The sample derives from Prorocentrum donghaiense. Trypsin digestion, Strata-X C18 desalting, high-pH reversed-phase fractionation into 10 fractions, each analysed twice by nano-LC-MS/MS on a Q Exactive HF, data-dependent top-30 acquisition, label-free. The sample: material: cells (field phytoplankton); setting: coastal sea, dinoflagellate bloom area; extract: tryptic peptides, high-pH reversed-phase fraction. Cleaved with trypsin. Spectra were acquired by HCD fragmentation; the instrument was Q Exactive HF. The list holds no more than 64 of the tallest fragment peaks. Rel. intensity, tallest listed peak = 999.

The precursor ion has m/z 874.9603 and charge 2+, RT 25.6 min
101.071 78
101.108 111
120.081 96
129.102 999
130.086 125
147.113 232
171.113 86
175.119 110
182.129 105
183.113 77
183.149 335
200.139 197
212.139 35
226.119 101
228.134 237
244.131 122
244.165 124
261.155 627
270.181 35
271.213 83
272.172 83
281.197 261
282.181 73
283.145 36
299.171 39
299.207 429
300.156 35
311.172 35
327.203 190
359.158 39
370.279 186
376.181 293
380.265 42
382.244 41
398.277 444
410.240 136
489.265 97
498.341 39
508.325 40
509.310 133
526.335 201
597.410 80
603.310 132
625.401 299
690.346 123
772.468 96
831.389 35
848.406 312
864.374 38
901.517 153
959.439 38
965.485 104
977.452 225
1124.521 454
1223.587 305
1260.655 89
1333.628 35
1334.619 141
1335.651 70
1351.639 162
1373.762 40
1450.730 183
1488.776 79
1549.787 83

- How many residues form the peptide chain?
  A total of 16 residues.

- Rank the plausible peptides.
  1. KAVVQVFEGTSNIDNK (confidence 0.99)

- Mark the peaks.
  101.071: immonium Q, 101.108: a1, 120.081: immonium F, 129.102: y1-H2O, 130.086: y1-NH3, 147.113: y1, 171.113: internal AV, 182.129: b2-H2O, 183.113: b2-NH3, 200.139: b2, 228.134: internal VQ, 244.131: y2-NH3, 261.155: y2, 270.181: internal AVV, 271.213: a3, 281.197: b3-H2O, 282.181: b3-NH3, 299.207: b3, 327.203: internal VVQ, 359.158: y3-NH3, 370.279: a4, 376.181: y3, 380.265: b4-H2O, 398.277: b4, 489.265: y4, 498.341: a5, 508.325: b5-H2O, 509.310: b5-NH3, 526.335: b5, 597.410: a6, 603.310: y5, 625.401: b6, 690.346: y6, 772.468: b7, 831.389: y8-NH3, 848.406: y8, 901.517: b8, 959.439: y9-H2O, 977.452: y9, 1124.521: y10, 1223.587: y11, 1260.655: b12, 1333.628: y12-H2O, 1334.619: y12-NH3, 1351.639: y12, 1450.730: y13, 1488.776: b14, 1549.787: y14

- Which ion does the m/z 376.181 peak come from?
  Ion y3 is the peak at m/z 376.181: the last 3 residues (DNK), charge 1+.

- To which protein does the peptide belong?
  Vacuolar proton pump subunit B (PCOR1329_LOCUS48247, A0ABN9UG30, Prorocentrum cordatum), residues 87 to 102 (not unique: other genes encoding it, 1).

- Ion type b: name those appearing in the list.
  b2, b3, b4, b5, b6, b7, b8, b12 and b14.

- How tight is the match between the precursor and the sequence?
  We calculate m/z 874.9625, so the error is -2.5 ppm.